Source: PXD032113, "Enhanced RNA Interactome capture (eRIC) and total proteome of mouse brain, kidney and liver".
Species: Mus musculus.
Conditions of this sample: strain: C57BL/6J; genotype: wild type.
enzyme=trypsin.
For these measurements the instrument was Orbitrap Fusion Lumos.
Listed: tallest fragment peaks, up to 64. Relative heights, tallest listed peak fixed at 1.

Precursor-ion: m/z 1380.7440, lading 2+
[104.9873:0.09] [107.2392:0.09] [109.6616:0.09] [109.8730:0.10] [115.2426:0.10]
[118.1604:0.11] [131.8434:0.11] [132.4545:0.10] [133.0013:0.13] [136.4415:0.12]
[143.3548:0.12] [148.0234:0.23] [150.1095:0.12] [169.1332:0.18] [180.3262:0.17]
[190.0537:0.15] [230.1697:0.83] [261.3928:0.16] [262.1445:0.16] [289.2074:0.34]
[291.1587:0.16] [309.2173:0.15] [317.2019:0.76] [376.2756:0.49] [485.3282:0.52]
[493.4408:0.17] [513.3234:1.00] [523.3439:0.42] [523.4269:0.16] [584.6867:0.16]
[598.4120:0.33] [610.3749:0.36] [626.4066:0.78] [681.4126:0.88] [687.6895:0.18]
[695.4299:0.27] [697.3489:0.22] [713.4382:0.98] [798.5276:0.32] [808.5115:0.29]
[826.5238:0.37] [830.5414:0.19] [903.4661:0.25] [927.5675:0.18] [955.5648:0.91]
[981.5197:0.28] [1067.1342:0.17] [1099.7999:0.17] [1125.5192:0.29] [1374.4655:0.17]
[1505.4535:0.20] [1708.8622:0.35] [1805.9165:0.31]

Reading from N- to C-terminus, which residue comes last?
That is lysine (K).

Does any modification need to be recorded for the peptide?
Yep: a TMT 6/10/11-plex tag on the N-terminus and a TMT 6/10/11-plex tag on K22.

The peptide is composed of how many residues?
Residue count: 22.

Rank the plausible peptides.
#1 [TMT6plex]-SPVISIEPPSSTVQQGQDASFK[TMT6plex]	very strong

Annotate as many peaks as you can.
y1+ = 376.2756 | y2+ = 523.3439 | y3+ = 610.3749 | y4+ = 681.4126 | y7+ = 981.5197 | y14+ = 1708.8622 | y15+ = 1805.9165 | y15++ = 903.4661 | b1+ = 317.2019 | b3+ = 513.3234 | b4+ = 626.4066 | b5+ = 713.4382 | b6+ = 826.5238 | b7+ = 955.5648 | b5-H2O+ = 695.4299 | b6-H2O+ = 808.5115 | a1+ = 289.2074 | a3+ = 485.3282 | a4+ = 598.4120 | a6+ = 798.5276 | a7+ = 927.5675 | cleaved tag = 230.1697